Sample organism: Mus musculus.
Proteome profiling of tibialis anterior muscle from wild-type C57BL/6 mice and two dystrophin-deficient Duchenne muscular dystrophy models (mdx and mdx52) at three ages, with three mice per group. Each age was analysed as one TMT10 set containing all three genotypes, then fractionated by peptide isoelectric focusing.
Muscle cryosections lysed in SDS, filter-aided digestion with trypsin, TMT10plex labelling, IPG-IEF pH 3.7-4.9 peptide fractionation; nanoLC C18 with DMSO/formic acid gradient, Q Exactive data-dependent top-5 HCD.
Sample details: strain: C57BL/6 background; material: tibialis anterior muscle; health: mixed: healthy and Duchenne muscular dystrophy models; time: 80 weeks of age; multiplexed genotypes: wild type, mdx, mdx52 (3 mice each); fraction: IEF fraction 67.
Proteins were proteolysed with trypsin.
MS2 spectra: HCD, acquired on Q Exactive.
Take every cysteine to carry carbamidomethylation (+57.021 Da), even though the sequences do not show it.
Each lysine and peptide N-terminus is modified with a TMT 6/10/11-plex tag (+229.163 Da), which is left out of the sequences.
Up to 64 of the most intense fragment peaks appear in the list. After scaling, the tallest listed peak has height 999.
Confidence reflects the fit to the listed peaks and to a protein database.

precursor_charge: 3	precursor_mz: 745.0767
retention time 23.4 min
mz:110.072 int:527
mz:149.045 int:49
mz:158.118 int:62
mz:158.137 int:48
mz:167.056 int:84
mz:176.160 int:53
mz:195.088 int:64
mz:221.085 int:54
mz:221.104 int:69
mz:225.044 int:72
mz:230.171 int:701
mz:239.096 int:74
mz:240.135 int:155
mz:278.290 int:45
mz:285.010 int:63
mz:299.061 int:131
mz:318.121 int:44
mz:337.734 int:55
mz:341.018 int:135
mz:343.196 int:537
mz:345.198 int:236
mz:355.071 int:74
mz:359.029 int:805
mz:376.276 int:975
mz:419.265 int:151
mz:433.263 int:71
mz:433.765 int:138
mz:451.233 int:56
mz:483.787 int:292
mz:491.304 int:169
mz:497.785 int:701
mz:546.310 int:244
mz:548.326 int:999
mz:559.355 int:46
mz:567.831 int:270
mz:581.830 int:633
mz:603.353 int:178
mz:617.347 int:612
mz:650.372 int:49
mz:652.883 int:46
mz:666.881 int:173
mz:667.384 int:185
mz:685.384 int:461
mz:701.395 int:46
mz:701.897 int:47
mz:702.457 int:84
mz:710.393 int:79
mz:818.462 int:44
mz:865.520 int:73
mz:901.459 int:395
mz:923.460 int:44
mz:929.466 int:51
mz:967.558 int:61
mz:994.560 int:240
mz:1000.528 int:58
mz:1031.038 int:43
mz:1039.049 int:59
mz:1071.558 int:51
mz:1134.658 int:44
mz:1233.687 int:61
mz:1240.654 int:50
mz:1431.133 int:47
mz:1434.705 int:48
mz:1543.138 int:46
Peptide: DKYEPAAVSEHGDK (0.99)
Precursor mass error: +3.9 ppm
Cleavages seen: 13 of 13
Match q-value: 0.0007
Source protein: Sodium/potassium-transporting ATPase subunit alpha-1 (Atp1a1, Q8VDN2)
Species: Mus musculus
Measured neutral mass: 2232.208 Da
Residues the ladder does not order: none
Assignments: 376.276 is y1; 491.304 is y2; 548.326 is y3; 685.384 is y4; 343.196 is y4 2+; 901.459 is y6; 451.233 is y6 2+; 1000.528 is y7; 1071.558 is y8; 345.198 is b1; 702.457 is b2; 865.520 is b3; 433.263 is b3 2+; 994.560 is b4; 497.785 is b4 2+; 546.310 is b5 2+; 581.830 is b6 2+; 1233.687 is b7; 617.347 is b7 2+; 666.881 is b8 2+; 710.393 is b9 2+; 929.466 is b13 2+; 701.395 is b9-H2O 2+; 195.088 is internal HG; 240.135 is internal PAA; 650.372 is internal KYE; 110.072 is imm. H; 230.171 is intact tag; 667.384 is b8 2+ isotope; 701.897 is b9-H2O 2+ isotope